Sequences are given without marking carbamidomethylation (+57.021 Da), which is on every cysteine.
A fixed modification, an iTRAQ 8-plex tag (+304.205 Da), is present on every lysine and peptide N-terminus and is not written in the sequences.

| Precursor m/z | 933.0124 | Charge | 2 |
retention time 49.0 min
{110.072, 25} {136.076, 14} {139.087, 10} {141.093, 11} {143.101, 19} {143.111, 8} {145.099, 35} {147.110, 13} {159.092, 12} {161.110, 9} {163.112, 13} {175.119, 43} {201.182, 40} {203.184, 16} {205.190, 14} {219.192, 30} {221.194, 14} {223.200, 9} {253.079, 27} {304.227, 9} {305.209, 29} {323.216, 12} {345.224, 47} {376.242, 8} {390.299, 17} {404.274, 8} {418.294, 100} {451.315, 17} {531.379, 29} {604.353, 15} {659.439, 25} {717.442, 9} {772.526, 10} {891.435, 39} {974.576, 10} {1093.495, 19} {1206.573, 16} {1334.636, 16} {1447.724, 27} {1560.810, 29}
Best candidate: LLQLSDAQMTDVAR
Posterior probability: 99%
PTMs: only the fixed ones
Precursor error: +3.8 ppm
Explained intensity: 47%
Backbone bonds with an ion: 7 of 13
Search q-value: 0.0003
Source protein: Uncharacterized protein (C7M84_004151, A0A423TL94)
Residues: 949-962
Observed mass: 1864.010 Da
Residues the ladder does not order: S5-D6, A7-D11, V12-A13
Fragment annotation: 175.12 is y_1 | 345.22 is y_3 | 891.44 is y_8 | 1093.50 is y_10 | 1206.57 is y_11 | 1334.64 is y_12 | 1447.72 is y_13 | 418.29 is b_1 | 531.38 is b_2 | 659.44 is b_3 | 772.53 is b_4 | 974.58 is b_6 | 390.30 is a_1

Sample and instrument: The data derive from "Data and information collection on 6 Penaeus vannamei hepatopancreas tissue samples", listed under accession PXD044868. Species of origin: Penaeus vannamei. Sample conditions: material: hepatopancreas; treatment: white spot syndrome virus infection; time: 12 h post infection. Digested with trypsin. The peptides were measured on Q Exactive HF.